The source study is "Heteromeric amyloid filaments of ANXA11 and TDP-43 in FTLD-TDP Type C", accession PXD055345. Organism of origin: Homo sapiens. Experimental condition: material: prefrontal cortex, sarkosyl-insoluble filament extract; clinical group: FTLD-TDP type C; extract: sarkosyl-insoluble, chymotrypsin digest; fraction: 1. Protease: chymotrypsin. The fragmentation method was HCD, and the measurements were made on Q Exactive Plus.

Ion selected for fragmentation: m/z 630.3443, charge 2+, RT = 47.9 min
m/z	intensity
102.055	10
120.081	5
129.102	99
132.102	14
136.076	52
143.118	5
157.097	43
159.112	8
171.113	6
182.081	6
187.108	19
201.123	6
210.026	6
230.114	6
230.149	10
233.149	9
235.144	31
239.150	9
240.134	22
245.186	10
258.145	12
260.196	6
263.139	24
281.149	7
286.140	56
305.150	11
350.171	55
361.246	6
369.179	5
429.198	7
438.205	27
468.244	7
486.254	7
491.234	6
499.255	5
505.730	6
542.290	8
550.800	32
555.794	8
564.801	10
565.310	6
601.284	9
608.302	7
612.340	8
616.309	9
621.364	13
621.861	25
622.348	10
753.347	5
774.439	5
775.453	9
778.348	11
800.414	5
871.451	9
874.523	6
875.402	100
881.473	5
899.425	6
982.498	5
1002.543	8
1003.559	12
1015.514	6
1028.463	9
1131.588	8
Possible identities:
1. KEEVDKAASGLL - 0.99
Modifications: none
Elemental formula: C54H94N14O20
Backbone bonds with an ion: 8 of 11
Species: Homo sapiens
Order not shown by the fragments: E3-V4, K6-A7, S9-G10
Fragment matches:
* 240.134 = b2-H2O+
* 132.102 = y1+
* 258.145 = b2+
* 102.055 = imm E
* 230.149 = a2+
* 564.801 = b11++
* 245.186 = y2+
* 601.284 = b5+
* 871.451 = b8+
* 1002.543 = y10+
* 1131.588 = y11+
* 555.794 = b11-H2O++
* 468.244 = b4-H2O+
* 486.254 = b4+
* 1015.514 = b10+
* 499.255 = b10-H2O++
* 800.414 = b7+
* 774.439 = y8+
* 369.179 = b3-H2O+